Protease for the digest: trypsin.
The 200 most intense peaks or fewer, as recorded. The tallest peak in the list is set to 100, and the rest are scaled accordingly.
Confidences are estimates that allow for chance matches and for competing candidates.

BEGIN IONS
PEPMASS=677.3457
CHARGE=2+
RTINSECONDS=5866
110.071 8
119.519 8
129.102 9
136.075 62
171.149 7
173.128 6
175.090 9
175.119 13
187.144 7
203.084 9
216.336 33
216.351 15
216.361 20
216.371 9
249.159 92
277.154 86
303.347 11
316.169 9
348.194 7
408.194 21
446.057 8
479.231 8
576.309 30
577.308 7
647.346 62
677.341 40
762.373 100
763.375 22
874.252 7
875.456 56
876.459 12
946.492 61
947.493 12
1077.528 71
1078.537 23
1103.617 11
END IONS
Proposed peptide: YLMAIDAGTGSVR, 99%
Modified residues: none; Error: +0.7 ppm; Matched intensity: 83%; Bond coverage: 7 of 12; Observed mass: 1352.677 Da
What each peak is:
175.119: y1
576.309: y6
647.346: y7
762.373: y8
875.456: y9
946.492: y10
1077.528: y11
277.154: b2
408.194: b3
479.231: b4
249.159: a2
677.341: p^2
175.090: int MA-CO
203.084: int MA
316.169: int LMA
136.075: Imm-Y
577.308: y6 M+1
763.375: y8 M+1
876.459: y9 M+1
947.493: y10 M+1
1078.537: y11 M+1